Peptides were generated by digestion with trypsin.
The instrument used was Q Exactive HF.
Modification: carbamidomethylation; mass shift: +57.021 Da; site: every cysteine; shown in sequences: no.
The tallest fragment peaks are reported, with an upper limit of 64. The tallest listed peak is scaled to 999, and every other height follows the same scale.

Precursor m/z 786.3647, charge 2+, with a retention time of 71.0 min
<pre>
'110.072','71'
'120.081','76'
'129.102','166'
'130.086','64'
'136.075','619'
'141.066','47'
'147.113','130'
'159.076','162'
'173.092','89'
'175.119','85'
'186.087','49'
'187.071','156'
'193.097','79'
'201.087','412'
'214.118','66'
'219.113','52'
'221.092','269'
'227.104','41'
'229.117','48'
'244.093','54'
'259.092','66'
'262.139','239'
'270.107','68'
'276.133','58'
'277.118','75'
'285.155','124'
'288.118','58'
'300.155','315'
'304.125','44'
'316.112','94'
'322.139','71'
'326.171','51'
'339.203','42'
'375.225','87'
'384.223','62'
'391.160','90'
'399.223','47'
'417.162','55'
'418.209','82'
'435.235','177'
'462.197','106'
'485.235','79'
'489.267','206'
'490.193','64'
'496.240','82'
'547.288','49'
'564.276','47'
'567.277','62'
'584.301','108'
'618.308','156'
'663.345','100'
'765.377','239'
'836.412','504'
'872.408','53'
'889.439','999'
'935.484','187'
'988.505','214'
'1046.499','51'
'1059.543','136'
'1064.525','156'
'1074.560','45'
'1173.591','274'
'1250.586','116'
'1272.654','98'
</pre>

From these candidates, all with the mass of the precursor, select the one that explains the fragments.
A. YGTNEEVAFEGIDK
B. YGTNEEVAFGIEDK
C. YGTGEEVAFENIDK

(C)
The matched b and y ions number 6 for A, 5 for B and 12 for C.

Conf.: 99%
Peaks accounted for:
120.081 → imm F
129.102 → y1-H2O
130.086 → y1-NH3
136.075 → imm Y
147.113 → y1
193.097 → a2
221.092 → b2
262.139 → y2
270.107 → internal TGE-H2O
288.118 → internal TGE
300.155 → internal EVA
304.125 → b3-H2O
316.112 → internal GEE
322.139 → b3
375.225 → y3
391.160 → internal FEN
417.162 → internal TGEE
462.197 → internal AFEN
489.267 → y4
490.193 → b5-H2O
618.308 → y5
765.377 → y6
836.412 → y7
935.484 → y8
1064.525 → y9
1250.586 → y11